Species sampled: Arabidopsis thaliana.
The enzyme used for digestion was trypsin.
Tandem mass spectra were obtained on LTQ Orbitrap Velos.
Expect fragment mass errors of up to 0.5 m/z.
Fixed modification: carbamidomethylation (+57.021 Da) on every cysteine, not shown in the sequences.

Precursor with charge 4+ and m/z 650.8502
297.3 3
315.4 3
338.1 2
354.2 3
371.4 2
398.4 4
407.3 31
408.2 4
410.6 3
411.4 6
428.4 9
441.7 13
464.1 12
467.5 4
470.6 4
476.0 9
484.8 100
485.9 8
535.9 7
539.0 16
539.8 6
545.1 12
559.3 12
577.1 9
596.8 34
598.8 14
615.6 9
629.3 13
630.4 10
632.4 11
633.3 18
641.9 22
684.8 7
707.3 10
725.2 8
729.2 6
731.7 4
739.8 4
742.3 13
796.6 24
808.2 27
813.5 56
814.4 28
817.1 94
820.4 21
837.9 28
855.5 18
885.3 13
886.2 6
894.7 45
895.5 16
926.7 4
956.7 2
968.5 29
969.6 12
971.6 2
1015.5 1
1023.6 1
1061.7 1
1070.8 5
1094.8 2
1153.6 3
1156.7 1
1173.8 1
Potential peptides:
1. RPSAN[Deamidated]GTGILPSPTGPGILPSPAQGTR 40%
2. RPSAN[Deamidated]GTGLLPSPTGPGILPSPAQGTR 40%
Measured neutral mass: 2599.372 Da
Peak identities under the best match:
* 407.3 = y8++
* 428.4 = b9++
* 484.8 = b10++
* 577.1 = b12++
* 629.3 = y6
* 742.3 = b8
* 813.5 = y8
* 814.4 = y8 iso1
* 817.1 = y17++
* 837.9 = b18++
* 855.5 = b9
* 894.7 = b19++
* 968.5 = b10
* 969.6 = b10 iso1
* 1070.8 = b23++